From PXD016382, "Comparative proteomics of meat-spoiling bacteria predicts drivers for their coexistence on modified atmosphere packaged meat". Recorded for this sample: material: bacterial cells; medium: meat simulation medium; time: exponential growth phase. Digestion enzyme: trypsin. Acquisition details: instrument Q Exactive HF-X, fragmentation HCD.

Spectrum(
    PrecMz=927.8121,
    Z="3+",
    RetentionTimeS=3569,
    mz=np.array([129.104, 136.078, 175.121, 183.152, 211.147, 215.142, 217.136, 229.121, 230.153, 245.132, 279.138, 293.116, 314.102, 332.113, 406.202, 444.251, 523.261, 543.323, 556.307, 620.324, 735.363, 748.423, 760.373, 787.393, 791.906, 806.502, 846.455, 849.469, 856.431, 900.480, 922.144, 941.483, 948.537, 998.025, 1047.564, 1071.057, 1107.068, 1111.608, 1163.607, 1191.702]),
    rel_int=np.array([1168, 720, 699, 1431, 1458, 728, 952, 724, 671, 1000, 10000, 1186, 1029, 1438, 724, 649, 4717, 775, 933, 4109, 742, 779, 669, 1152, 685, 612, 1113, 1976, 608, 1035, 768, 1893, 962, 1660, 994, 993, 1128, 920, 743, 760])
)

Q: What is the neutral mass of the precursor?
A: It comes to 2780.414 Da, via (m/z − 1.00728) × 3.

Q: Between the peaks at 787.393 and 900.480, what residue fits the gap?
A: A gap of 113.087 fits leucine or isoleucine (L/I), residue mass 113.084.

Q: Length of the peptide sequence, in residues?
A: Residues: 25.

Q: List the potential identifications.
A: DSEIDKVLGLELGADDYVTKPFSNR (0.99)

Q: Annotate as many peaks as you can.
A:
136.078  immonium Y
175.121  y1
217.136  internal PF-28
229.121  internal ID
230.153  internal TK
245.132  internal PF
314.102  b3-18
332.113  b3
556.307  y9^2
620.324  y5
735.363  y13^2
748.423  y6
787.393  b7
791.906  y14^2
849.469  y7
856.431  y15^2
900.480  b8
922.144  parent-17^3
941.483  y17^2
948.537  y8
998.025  y18^2
1047.564  y19^2
1111.608  y9

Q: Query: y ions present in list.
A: y1, y5, y6, y7, y8, y9, y13, y14, y15, y17, y18 and y19.

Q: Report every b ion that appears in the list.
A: b3, b7 and b8.

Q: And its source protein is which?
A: Transcriptional regulatory protein WalR (yycF, A0AAW8RC08, Carnobacterium divergens), residues 82 to 106; the same sequence is also encoded elsewhere (other genes: 2).

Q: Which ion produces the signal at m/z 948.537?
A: Identity of m/z 948.537: y8 - the last 8 residues (VTKPFSNR), charge 1+.